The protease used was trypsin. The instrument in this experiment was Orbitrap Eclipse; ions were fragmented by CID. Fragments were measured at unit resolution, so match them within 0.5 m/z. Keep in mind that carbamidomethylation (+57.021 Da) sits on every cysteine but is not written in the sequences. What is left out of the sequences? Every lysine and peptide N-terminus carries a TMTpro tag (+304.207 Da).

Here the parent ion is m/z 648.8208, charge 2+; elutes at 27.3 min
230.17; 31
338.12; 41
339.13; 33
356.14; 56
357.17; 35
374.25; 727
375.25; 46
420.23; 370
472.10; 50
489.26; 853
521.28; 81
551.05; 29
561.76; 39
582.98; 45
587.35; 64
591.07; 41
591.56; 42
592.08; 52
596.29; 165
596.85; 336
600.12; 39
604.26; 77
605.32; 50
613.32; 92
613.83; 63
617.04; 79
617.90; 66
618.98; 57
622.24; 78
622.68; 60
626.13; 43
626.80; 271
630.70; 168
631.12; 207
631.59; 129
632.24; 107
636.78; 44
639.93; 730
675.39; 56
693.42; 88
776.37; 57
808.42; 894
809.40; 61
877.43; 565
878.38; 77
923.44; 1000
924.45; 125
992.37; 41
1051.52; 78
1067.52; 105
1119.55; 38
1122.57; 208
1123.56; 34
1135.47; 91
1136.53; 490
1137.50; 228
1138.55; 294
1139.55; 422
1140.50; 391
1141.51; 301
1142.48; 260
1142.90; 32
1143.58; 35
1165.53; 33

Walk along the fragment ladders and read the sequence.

In neutral form, the 2+ precursor at m/z 648.8208 has a mass of 1295.627 Da.

y ladder as read from the C-terminus, with water plus a proton (19.018) as the base:
y 374.25: +355.23 = an unresolved gap
y 489.26: +115.01 = D
y 776.37: +287.11 = a gap that fits M + R, or T + W (order open)
y 877.43: +101.06 = T
Gap from the last y ion to MH+: 419.20 = D with the terminal +304.21

With a proton (1.007) as the starting point, the b ladder from the N-terminus reads:
b1 420.23: +419.22 = D with the terminal +304.21
b2 521.28: +101.05 = T
b3 622.24: +100.96 = T
b4 693.42: +71.18 = A
b5 808.42: +115.00 = D
b6 923.44: +115.02 = D
b7 1051.52: +128.08 = Q
b8 1122.57: +71.05 = A
From the end of the b ladder to the whole peptide (MH+, less water): 156.05 = R

Answer: the peptide is DTTADDQAR, with calculated mass 1295.628 Da.

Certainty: very strong
Marked peaks: 923.44 is b6; 808.42 is b5; 489.26 is y4; 639.93 is precursor-18(2+); 374.25 is y3; 877.43 is y8; 420.23 is b1; 1122.57 is b8; 924.45 is b6 13C; 693.42 is b4; 521.28 is b2; 1051.52 is b7; 622.24 is b3; 878.38 is y8 13C; 587.35 is y5-17; 809.40 is b5 13C; 776.37 is y7; 356.14 is y3-18; 375.25 is y3 13C; 1123.56 is b8 13C